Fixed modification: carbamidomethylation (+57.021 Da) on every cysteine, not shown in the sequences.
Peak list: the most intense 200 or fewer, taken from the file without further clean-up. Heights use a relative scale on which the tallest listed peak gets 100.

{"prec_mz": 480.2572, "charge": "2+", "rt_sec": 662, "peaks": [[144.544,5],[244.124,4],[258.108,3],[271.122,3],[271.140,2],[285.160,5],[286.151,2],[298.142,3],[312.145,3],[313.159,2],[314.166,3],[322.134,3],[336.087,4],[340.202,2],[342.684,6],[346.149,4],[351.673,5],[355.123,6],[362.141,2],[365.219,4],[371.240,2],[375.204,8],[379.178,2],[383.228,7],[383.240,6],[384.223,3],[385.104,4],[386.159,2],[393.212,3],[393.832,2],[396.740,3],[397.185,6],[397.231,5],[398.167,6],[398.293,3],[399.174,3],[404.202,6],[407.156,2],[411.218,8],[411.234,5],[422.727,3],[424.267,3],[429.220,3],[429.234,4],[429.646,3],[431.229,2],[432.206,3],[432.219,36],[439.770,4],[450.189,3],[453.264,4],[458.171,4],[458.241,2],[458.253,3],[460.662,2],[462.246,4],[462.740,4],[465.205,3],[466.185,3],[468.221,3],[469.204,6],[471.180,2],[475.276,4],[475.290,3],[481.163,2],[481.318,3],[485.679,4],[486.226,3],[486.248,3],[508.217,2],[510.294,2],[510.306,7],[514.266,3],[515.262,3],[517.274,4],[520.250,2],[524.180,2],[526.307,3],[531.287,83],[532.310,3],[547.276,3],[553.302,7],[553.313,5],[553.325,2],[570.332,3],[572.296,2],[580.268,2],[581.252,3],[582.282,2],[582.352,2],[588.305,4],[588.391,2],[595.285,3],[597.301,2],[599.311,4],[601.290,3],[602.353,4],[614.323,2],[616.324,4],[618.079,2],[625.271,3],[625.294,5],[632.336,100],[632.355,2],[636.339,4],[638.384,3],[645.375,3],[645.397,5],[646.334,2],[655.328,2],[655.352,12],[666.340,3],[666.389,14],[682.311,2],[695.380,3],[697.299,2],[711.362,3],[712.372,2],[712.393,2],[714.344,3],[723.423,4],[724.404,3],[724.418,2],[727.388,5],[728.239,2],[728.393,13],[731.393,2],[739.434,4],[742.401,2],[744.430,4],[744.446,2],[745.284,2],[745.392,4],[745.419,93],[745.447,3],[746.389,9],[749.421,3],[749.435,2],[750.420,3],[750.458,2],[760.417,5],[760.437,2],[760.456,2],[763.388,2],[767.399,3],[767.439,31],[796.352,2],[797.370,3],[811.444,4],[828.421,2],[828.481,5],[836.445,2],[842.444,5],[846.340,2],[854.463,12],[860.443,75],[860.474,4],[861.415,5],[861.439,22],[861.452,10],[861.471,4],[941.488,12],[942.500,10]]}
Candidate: VDLTVGNNK 0.99
Mods: none
Chemical formula: C40H70N12O15
Calculated mass: 958.5084 Da
Precursor error: -8.9 ppm
Explained intensity: 42%
Protein match: Keratin, type I cytoskeletal 9 (KRT9, P35527)
Cleavage: one end was not made by the enzyme
Order not shown by the fragments: G6-K9
Labelled peaks: 432.219 = y4, 531.287 = y5 +V, 632.336 = y6 +T, 745.419 = y7 +L, 860.443 = y8 +D, 429.234 = b4, 514.266 = y5-NH3, 614.323 = y6-H2O, 728.393 = y7-NH3, 510.294 = b5-H2O, 271.140 = int. VGN, 861.439 = y8 M+1

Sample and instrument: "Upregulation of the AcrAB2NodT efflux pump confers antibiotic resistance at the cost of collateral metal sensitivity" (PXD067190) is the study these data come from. The sample analysed here came from Caulobacter vibrioides. Digested with trypsin. Data acquired on timsTOF Pro.